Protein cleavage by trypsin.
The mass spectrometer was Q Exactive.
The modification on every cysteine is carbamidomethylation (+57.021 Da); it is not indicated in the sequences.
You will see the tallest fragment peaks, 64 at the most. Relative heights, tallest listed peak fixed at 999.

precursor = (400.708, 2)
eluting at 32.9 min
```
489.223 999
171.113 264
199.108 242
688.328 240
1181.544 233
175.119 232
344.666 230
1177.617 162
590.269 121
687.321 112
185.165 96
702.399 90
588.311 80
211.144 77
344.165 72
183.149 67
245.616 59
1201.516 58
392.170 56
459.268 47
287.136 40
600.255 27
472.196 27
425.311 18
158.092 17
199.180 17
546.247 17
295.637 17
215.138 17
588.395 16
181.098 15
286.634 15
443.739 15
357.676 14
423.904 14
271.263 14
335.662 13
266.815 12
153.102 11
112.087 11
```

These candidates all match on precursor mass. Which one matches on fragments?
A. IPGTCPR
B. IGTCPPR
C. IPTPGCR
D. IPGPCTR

C
Looking at matched b and y ions, we get 6 for A, 4 for B, 8 for C and 6 for D.

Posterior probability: 99%
Identified fragments: 112.087 is R-NH3 immonium, 158.092 is y1-NH3, 171.113 is PT-CO internal, 175.119 is y1, 181.098 is PT-H2O internal, 183.149 is a2, 199.108 is PT internal, 211.144 is b2, 286.634 is y5-H2O^2+, 295.637 is y5^2+, 344.165 is y6^2+, 392.170 is y3, 472.196 is y4-NH3, 489.223 is y4, 590.269 is y5, 687.321 is y6